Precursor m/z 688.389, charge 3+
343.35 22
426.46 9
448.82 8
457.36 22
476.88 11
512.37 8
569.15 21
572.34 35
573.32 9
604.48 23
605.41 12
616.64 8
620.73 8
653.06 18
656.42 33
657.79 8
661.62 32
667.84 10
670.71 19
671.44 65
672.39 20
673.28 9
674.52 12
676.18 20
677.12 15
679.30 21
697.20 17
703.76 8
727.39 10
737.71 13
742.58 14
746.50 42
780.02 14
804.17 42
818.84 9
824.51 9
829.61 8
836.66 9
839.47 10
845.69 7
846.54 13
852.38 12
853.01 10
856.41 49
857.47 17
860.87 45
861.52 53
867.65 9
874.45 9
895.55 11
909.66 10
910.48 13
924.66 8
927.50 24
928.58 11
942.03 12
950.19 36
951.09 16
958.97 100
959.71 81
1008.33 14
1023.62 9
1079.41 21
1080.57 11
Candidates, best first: {"KPLSVADLQALANAVDNPVK": "high"}
Modifications: none
Chemical formula: C91H155N25O29
Calculated mass: 2062.1423 Da
Intensity explained: 55%
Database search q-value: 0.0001
Observed mass: 2062.145 Da
Residues the ladder does not order: K1-L8
Fragment matches: 958.97 [b_19^2], 671.44 [y_6], 856.41 [y_8], 860.87 [b_17^2], 746.50 [b_15^2], 804.17 [b_16^2], 950.19 [b_19-18^2], 572.34 [y_5], 661.62 [b_13^2], 927.50 [y_9], 604.48 [b_12^2], 343.35 [y_3], 457.36 [y_4], 569.15 [b_11^2], 672.39 [y_6+i], 697.20 [b_14^2], 857.47 [y_8+i], 742.58 [y_7], 928.58 [y_9+i], 476.88 [b_9^2], 909.66 [b_18^2], 839.47 [y_8-17], 1023.62 [b_10], 824.51 [b_8], 573.32 [y_5+i], 620.73 [y_12^2]

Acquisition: Species listed for the study: Bathymodiolus thermophilus and Bathymodiolus azoricus. Sample details: material: gill tissue. Peptides were produced with trypsin as the protease. The fragment scans are low resolution (about ±0.5 m/z).